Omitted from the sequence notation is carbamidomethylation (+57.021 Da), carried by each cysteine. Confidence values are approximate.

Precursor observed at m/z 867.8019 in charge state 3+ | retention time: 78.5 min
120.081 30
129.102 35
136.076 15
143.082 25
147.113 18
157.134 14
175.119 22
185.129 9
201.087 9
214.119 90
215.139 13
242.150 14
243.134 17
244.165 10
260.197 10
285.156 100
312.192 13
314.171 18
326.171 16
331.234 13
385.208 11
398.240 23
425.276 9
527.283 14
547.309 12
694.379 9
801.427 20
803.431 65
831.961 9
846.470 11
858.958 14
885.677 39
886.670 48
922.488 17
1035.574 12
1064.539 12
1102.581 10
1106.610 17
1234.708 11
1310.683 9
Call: (carb)-VAAIEALNDGELQKAIDLFTDAIK - 0.99
Precursor mass error: +5.4 ppm | Share of listed intensity explained: 64% | Residues the ladder does not order: A6-Q13, D17-L18, T20-D21
Interpreted peaks: 285.16 is b3; 214.12 is b2; 129.10 is y1-H2O; 120.08 is immonium F; 143.08 is b1; 398.24 is b4; 147.11 is y1; 314.17 is int AIE; 922.49 is y8; 243.13 is int IE; 1106.61 is y10; 242.15 is int LQ; 527.28 is b5; 157.13 is int AI-CO; 331.23 is y3; 215.14 is int IE-CO; 547.31 is y5; 1035.57 is y9; 385.21 is int AAIE; 1234.71 is y11; 260.20 is y2; 1102.58 is y20 2+; 185.13 is int AI; 201.09 is int EA; 694.38 is y6

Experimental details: Source species: Homo sapiens. Recorded for this sample: clinical group: histologically normal; time: adult; material: natural killer cells; extract: basic reversed-phase peptide fractionation; method: basic reversed-phase fractionation, LTQ Orbitrap Elite; fraction: 12. Protein cleavage by trypsin. For these spectra the fragmentation method was HCD.